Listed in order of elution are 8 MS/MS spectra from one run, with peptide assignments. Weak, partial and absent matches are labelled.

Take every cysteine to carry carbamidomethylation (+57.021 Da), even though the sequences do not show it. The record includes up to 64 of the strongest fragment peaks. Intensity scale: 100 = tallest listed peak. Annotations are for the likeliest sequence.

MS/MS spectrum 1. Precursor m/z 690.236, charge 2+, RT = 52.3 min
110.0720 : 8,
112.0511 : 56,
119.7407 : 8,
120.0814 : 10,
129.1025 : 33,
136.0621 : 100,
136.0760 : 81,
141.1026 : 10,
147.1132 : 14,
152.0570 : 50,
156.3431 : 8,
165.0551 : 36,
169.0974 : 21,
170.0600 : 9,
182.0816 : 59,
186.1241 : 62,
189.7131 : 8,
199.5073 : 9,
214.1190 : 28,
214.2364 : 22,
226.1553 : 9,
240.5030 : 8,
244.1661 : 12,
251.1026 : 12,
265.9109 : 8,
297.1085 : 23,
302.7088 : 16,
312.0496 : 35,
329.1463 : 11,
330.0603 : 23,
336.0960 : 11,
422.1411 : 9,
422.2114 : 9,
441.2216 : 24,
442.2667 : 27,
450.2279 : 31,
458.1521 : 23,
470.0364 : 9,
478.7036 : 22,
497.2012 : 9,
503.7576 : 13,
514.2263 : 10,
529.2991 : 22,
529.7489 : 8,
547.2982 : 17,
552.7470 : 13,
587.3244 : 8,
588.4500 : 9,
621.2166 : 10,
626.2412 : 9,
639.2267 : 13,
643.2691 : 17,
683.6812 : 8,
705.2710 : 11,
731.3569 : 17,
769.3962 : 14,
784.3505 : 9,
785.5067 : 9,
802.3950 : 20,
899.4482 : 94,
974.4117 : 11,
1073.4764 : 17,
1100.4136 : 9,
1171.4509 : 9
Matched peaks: 182.0816 (y1+ +Y), 297.1085 (y2+ +D), 214.1190 (b2+ +NV), 329.1463 (b3+ +D), 514.2263 (b5+ +NA), 643.2691 (b6+ +E), 639.2267 (y6-H3PO4+), 497.2012 (b5-NH3+), 626.2412 (b6-NH3+), 1100.4136 (b11-H3PO4+), 186.1241 (a2+), 136.0760 (immonium Y)
Peptide call: NVDNAEGS(ph)DTDY
Confidence in the match: 0.75
Competing matches: NVDNAEGSDT(ph)DY 0.20
Same sequence; the site is what is uncertain.

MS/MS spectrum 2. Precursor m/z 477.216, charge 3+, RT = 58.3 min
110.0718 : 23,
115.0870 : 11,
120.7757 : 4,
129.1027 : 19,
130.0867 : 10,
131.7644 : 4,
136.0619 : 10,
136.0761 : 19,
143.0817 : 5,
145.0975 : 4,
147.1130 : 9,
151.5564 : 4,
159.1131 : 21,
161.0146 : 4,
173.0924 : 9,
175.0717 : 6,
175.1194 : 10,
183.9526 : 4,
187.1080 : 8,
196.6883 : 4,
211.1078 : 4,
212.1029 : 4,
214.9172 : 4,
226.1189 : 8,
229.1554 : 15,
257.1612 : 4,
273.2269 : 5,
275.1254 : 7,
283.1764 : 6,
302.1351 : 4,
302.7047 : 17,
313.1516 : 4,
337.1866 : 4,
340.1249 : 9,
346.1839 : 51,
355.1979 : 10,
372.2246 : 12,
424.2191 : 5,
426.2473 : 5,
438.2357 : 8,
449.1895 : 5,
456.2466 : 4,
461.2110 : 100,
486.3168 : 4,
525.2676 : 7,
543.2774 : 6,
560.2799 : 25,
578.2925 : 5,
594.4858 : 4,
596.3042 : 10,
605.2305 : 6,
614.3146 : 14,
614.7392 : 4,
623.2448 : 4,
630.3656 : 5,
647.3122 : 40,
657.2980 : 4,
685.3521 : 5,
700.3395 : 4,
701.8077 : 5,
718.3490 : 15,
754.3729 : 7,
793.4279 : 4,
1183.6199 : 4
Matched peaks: 175.1194 (y1+ +R), 346.1839 (y3+ +GN), 461.2110 (y4+ +D), 560.2799 (y5+ +V), 647.3122 (y6+ +S), 718.3490 (y7+ +A), 173.0924 (b2+ +TA), 700.3395 (y7-H2O+), 355.1979 (b4-H3PO4+), 456.2466 (b5-H3PO4+), 543.2774 (b6-H3PO4+), 623.2448 (b6-H2O+), 614.3146 (b7-H3PO4+), 685.3521 (b8-H3PO4+), 145.0975 (a2+), 115.0870 (int AA-CO), 143.0817 (int AA), 159.1131 (int SV-CO), 187.1080 (int SV), 302.1351 (int SVD)
Peptide call: TAS(ph)LTSAASVDGNR
Confidence in the match: 0.55
Competing matches: TASLT(ph)SAASVDGNR 0.30; TASLTS(ph)AASVDGNR 0.10
Same sequence; the site is what is uncertain.

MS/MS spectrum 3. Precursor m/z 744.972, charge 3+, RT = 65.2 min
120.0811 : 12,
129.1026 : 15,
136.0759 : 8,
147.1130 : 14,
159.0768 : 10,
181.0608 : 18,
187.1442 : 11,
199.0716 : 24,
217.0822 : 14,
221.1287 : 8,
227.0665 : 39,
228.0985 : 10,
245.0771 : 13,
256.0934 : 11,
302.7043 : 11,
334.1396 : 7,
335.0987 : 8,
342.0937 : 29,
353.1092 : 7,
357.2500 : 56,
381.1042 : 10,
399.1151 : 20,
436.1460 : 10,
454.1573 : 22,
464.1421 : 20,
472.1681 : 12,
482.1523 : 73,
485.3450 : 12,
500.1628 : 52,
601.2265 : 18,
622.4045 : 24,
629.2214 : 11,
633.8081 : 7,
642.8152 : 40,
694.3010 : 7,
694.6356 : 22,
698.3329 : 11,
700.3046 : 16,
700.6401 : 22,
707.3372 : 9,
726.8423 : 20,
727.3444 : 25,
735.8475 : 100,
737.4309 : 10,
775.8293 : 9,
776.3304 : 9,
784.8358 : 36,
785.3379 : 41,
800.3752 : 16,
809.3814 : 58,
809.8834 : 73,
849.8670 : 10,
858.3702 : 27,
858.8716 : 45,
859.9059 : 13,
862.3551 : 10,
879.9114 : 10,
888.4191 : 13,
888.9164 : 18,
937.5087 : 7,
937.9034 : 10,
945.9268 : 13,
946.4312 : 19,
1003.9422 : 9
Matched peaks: 147.1130 (y1+ +K), 357.2500 (y3+ +PL), 485.3450 (y4+ +K), 622.4045 (y5+ +H), 737.4309 (y6+ +D), 937.5087 (y8+ +AE), 784.8358 (y13++), 858.3702 (y14++ +F), 245.0771 (b2+ +ED), 129.1026 (y1-H2O+), 642.8152 (y11-H3PO4++), 707.3372 (y12-H3PO4++), 735.8475 (y13-H3PO4++), 775.8293 (y13-H2O++), 809.3814 (y14-H3PO4++), 859.9059 (y15-H3PO4++), 888.4191 (y16-H3PO4++), 945.9268 (y17-H3PO4++), 227.0665 (b2-H2O+), 342.0937 (b3-H2O+), 399.1151 (b4-H2O+), 500.1628 (b5-H2O+), 217.0822 (a2+), 159.0768 (int GT), 334.1396 (int FGE), 120.0811 (immonium F), 136.0759 (immonium Y), 776.3304 (y13-H2O++ 13C), 785.3379 (y13++ 13C), 809.8834 (y14-H3PO4++ 13C), 858.8716 (y14++ 13C), 888.9164 (y16-H3PO4++ 13C), 946.4312 (y17-H3PO4++ 13C)
Peptide call: EDDGTFGEYS(ph)DAEDHKPLK
Confidence in the match: 0.99
Share of listed intensity explained: 65%
Residues the ladder does not order: E1-D2, D3-T5, G7-D11, A12-E13, P17-L18

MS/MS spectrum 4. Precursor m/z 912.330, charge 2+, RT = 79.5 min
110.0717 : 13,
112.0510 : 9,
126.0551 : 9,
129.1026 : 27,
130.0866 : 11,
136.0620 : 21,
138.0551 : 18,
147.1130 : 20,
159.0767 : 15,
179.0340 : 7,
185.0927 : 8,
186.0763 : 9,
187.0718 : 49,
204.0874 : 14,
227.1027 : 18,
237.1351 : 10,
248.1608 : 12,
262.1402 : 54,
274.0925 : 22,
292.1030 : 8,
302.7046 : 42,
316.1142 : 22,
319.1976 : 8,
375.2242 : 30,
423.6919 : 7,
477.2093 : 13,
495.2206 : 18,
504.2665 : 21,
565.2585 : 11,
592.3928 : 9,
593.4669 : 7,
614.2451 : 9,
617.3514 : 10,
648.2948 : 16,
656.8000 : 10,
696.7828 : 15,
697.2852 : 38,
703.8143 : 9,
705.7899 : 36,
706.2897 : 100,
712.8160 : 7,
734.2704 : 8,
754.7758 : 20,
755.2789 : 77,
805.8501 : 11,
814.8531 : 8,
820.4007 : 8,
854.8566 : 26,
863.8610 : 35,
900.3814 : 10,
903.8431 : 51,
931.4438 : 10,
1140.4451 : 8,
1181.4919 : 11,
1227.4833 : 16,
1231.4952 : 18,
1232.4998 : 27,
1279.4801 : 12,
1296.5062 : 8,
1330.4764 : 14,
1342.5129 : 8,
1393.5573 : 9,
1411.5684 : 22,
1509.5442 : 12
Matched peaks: 147.1130 (y1+ +K), 262.1402 (y2+ +D), 375.2242 (y3+ +I), 504.2665 (y4+ +E), 617.3514 (y5+ +L), 754.7758 (y12++), 187.0718 (b2+ +AD), 316.1142 (b3+ +E), 129.1026 (y1-H2O+), 130.0866 (y1-NH3+), 1140.4451 (y9-NH3+), 705.7899 (y12-H3PO4++), 159.0767 (a2+)
Peptide call: ADEPS(ph)SEES(ph)DLEIDK
Confidence in the match: 0.50
Competing matches: ADEPSS(ph)EES(ph)DLEIDK 0.35; ADEPS(ph)S(ph)EESDLEIDK 0.10
Same sequence; the site is what is uncertain.

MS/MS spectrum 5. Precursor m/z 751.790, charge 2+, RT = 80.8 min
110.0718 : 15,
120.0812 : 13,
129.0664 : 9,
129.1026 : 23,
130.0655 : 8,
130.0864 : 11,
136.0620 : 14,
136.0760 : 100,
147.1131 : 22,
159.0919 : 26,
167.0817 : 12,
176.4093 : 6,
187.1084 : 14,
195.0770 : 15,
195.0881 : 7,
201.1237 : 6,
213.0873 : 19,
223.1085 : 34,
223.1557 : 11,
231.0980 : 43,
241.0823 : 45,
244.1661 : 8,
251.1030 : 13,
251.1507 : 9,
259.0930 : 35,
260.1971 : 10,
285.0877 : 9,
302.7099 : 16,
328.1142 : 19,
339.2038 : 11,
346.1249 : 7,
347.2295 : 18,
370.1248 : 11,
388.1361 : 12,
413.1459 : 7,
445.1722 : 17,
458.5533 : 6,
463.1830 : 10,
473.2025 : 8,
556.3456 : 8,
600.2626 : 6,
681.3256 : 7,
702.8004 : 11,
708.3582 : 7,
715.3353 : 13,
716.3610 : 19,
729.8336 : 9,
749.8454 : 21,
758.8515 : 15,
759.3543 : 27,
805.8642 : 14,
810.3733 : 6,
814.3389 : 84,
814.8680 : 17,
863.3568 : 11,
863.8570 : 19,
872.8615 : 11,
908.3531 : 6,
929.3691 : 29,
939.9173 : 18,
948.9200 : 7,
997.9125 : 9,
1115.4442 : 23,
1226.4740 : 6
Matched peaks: 147.1131 (y1+ +K), 244.1661 (y2+ +P), 814.3389 (y6+), 929.3691 (y7+ +D), 1115.4442 (y8+ +W), 259.0930 (b2+ +EE), 388.1361 (b3+ +E), 129.1026 (y1-H2O+), 130.0864 (y1-NH3+), 716.3610 (y6-H3PO4+), 1226.4740 (y9-H2O+), 241.0823 (b2-H2O+), 370.1248 (b3-H2O+), 231.0980 (a2+), 702.8004 (precursor-H3PO4++), 213.0873 (int DP), 445.1722 (int EEW), 136.0760 (immonium Y), 159.0919 (immonium W)
Peptide call: EEEWDPEYT(ph)PK
Confidence in the match: 0.85
Competing matches: EEEWDPEY(ph)TPK 0.15
Same sequence; the site is what is uncertain.
Share of listed intensity explained: 50%
Residues the ladder does not order: P6-T9

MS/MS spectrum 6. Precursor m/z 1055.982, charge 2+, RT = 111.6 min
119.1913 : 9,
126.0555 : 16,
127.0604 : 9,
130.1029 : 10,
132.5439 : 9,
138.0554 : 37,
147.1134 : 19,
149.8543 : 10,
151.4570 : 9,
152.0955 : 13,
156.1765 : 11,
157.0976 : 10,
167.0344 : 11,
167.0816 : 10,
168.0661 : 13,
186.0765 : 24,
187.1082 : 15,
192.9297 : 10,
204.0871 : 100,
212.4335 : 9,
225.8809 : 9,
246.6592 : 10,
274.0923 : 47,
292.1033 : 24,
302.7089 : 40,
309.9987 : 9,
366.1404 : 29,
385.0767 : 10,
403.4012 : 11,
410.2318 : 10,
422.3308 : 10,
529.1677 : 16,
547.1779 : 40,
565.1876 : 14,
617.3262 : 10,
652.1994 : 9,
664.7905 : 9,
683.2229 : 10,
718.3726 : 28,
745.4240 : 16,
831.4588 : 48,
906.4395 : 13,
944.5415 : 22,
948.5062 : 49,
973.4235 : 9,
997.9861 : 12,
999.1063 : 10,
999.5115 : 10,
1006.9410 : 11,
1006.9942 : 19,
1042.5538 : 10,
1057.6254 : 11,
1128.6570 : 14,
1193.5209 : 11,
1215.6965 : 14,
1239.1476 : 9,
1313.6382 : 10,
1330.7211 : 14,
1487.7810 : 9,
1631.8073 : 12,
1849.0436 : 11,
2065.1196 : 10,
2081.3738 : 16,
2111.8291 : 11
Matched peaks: 147.1134 (y1+ +K), 617.3262 (y5+), 718.3726 (y6+ +T), 831.4588 (y7+ +L), 944.5415 (y8+ +I), 1057.6254 (y9+ +L), 1128.6570 (y10+ +A), 1215.6965 (y11+ +S), 1330.7211 (y12+ +D), 1631.8073 (y15+ +GDE), 652.1994 (b6+), 167.0816 (b2-H3PO4+), 1006.9942 (precursor-H3PO4++)
Peptide call: S(ph)PSQGDEDSALILTQDNLK
Confidence in the match: 0.98
Share of listed intensity explained: 21%
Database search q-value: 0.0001
Residues the ladder does not order: S1-Q4, G5-D6, Q15-L18

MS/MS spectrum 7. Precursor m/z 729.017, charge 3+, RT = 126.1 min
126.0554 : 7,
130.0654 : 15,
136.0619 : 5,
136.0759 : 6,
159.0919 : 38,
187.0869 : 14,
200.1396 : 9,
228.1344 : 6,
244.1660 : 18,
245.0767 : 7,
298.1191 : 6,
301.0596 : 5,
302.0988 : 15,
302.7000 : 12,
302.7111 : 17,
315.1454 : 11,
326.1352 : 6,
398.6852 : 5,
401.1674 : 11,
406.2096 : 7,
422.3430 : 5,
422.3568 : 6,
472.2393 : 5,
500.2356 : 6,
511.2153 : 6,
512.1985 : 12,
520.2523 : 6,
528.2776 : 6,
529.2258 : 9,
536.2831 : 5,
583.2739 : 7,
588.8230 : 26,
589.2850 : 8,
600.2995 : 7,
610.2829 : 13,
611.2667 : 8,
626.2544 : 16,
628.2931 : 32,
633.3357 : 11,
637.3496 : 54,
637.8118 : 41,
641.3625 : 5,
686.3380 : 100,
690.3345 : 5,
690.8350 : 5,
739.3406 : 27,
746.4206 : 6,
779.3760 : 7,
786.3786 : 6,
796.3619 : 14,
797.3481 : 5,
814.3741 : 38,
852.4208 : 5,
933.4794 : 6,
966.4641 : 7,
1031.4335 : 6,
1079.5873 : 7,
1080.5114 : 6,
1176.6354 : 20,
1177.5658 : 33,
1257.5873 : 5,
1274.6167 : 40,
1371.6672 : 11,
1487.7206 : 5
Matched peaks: 244.1660 (y2+ +PK), 626.2544 (y5+ +SQS(ph)), 739.3406 (y6+ +L), 852.4208 (y7+ +L), 966.4641 (y8+ +N), 1080.5114 (y9+ +N), 1177.5658 (y10+ +P), 589.2850 (y10++), 1274.6167 (y11+ +P), 637.8118 (y11++), 1371.6672 (y12+ +P), 686.3380 (y12++), 779.3760 (y13++ +W), 228.1344 (b2+ +QV), 529.2258 (b5+ +DEG), 628.2931 (b6+ +V), 814.3741 (b7+ +W), 528.2776 (y5-H3PO4+), 641.3625 (y6-H3PO4+), 1079.5873 (y10-H3PO4+), 1176.6354 (y11-H3PO4+), 1257.5873 (y11-NH3+), 588.8230 (y11-H3PO4++), 637.3496 (y12-H3PO4++), 326.1352 (b3-NH3+), 511.2153 (b5-H2O+), 512.1985 (b5-NH3+), 610.2829 (b6-H2O+), 611.2667 (b6-NH3+), 796.3619 (b7-H2O+), 797.3481 (b7-NH3+), 200.1396 (a2+), 600.2995 (a6+), 786.3786 (a7+), 245.0767 (int DE), 302.0988 (int DEG), 401.1674 (int VDEG), 406.2096 (int PPPN), 520.2523 (int PPPNN), 536.2831 (int PPNNL), 633.3357 (int PPPNNL), 159.0919 (immonium W)
Peptide call: QVDEGVWPPPNNLLSQS(ph)PK
Confidence in the match: 0.90
Competing matches: QVDEGVWPPPNNLLS(ph)QSPK 0.05
Same sequence; the site is what is uncertain.
Share of listed intensity explained: 82%
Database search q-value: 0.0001
Residues the ladder does not order: Q1-V2, D3-G5, S15-S17, P18-K19

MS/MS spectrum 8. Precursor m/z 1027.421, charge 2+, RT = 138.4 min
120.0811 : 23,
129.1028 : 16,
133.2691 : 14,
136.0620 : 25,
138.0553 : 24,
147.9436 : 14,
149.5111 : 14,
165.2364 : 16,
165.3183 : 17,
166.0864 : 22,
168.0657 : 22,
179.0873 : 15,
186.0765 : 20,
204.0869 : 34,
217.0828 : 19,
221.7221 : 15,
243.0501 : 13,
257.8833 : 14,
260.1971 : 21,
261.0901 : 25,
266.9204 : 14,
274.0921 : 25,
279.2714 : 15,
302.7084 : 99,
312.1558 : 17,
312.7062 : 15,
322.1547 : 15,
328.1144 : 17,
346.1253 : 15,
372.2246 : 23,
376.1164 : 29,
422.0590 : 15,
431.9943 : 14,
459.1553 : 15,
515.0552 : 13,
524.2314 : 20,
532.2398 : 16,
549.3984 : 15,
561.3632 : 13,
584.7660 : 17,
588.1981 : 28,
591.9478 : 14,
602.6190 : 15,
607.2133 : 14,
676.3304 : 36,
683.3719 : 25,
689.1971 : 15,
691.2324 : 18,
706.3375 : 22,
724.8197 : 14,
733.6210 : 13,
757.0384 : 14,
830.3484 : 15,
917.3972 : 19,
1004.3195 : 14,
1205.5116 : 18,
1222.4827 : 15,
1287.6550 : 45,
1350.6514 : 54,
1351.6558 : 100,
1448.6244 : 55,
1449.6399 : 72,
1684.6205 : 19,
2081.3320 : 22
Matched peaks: 322.1547 (y2+ +M(ox)R), 524.2314 (y4+ +AM), 691.2324 (y5+ +S(ph)), 917.3972 (y7+ +LL), 1448.6244 (y12+), 724.8197 (y12++), 261.0901 (b2+ +ME), 376.1164 (b3+ +D), 706.3375 (y6-H3PO4+), 1350.6514 (y12-H3PO4+), 459.1553 (b4-H2O+), 588.1981 (b5-H2O+), 328.1144 (int EDT-H2O), 346.1253 (int EDT), 532.2398 (int PFSAE), 120.0811 (immonium F), 1449.6399 (y12+ 13C)
Peptide call: MEDTEPFSAELLS(ph)AMM(ox)R
Confidence in the match: 0.90
Competing matches: MEDTEPFSAELLS(ph)AM(ox)MR 0.10
Same sequence; the site is what is uncertain.
Share of listed intensity explained: 31%
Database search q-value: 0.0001
Residues the ladder does not order: M1-E2, T4-E5, P6-E10, A14-M15, M16-R17

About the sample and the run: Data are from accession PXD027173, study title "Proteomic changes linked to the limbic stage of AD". Taxon: Homo sapiens. The sample: material: brain tissue, hippocampal formation; clinical group: Alzheimer's disease (Braak stage III-IV); extract: Fe(III)-IMAC phosphopeptide enrichment. The digestion used trypsin. MS2 spectra: HCD, acquired on Q Exactive HF.